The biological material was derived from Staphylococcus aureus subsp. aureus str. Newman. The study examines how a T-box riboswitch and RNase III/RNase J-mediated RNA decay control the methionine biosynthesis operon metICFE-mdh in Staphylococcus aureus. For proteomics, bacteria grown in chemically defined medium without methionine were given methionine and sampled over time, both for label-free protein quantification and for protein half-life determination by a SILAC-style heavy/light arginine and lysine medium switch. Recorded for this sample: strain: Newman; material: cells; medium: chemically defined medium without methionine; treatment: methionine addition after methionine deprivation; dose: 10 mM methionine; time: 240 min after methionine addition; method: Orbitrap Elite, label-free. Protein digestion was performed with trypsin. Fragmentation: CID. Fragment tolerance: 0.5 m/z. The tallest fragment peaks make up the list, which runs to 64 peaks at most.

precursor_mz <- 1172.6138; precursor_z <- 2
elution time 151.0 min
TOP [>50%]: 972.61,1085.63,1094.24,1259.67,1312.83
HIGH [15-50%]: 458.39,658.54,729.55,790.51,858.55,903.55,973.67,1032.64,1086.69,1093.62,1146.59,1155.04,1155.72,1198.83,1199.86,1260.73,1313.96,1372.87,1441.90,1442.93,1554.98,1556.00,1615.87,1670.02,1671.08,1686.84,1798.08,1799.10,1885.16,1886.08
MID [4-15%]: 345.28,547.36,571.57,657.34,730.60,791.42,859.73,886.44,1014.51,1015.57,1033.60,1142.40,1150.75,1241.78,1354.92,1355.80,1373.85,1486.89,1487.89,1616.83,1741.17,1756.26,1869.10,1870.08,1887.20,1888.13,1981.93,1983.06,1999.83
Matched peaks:
y3	345.28
y4	458.39
b5	547.36
y5	571.57
b7-H2O	657.34
y6	658.54
y7	729.55
y7 isotope	730.60
b8	790.51
b8 isotope	791.42
y8	858.55
y8 isotope	859.73
b9-NH3	886.44
b9	903.55
y9	972.61
y9 isotope	973.67
b10-H2O	1014.51
b10	1032.64
b10 isotope	1033.60
y10	1085.63
y10 isotope	1086.69
y21^2+	1093.62
b11	1146.59
y11	1198.83
y11 isotope	1199.86
b12	1259.67
b12 isotope	1260.73
y12	1312.83
y12 isotope	1313.96
b13-NH3	1355.80
b13	1372.87
b13 isotope	1373.85
y13	1441.90
y13 isotope	1442.93
b14	1486.89
b14 isotope	1487.89
y14	1554.98
y14 isotope	1556.00
b15	1615.87
b15 isotope	1616.83
y15	1670.02
y15 isotope	1671.08
b16	1686.84
y16	1741.17
y17	1798.08
y17 isotope	1799.10
y18	1885.16
y18 isotope	1886.08
Assignment: [Carbamidomethyl]-TPGFSGADLENLLNEASLIAVR
ID confidence: 0.80
Observed mass: 2343.213 Da